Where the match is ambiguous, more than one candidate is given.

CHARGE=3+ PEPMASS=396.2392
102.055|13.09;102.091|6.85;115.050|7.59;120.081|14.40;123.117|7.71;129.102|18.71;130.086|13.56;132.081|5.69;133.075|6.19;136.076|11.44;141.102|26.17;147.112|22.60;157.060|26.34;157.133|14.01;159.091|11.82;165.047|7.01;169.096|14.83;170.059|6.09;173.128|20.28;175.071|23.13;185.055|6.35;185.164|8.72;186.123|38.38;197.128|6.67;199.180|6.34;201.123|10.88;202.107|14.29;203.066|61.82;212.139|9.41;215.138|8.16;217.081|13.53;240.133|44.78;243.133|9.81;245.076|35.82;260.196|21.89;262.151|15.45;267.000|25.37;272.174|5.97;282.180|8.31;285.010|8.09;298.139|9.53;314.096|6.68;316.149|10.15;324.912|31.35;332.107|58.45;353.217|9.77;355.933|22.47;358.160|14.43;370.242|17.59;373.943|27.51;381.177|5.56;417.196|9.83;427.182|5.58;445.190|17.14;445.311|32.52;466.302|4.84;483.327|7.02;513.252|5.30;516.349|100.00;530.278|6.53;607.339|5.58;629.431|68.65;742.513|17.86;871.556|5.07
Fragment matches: y1 147.112 | y2 260.196 | y4 516.349 | y5 629.431 | y6 742.513 | b2 217.081 | b3 332.107 | b4 445.190 | y1-18 129.102 | y1-17 130.086 | b3-18 314.096 | b4-18 427.182 | a4 417.196 | internal IQK 370.242 | internal LIQK 483.327
Peptide call: DTDLLIQKLK (confident, 99%)
Theoretical neutral mass: 1185.6969 Da | Error: -0.9 ppm | Bond coverage: 7 of 9 | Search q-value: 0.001 | Protein match: Inositol hexakisphosphate and diphosphoinositol-pentakisphosphate kinase (DASC09_048720, A0AAV5QSJ4) | Position in protein: 1142-1151 | Measured neutral mass: 1185.696 Da | Order not fixed by the main ion series: D1-T2, Q7-K8

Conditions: Taxonomy: Saccharomycopsis capsularis. Experimental condition: strain: CBS5638; material: cells; treatment: sporulation; time: 24 days; medium: YM agar. Digest: trypsin. The spectra were recorded on Q Exactive. These are deconvoluted peaks, so an ion of higher charge, the precursor included, can appear at its 1+ m/z.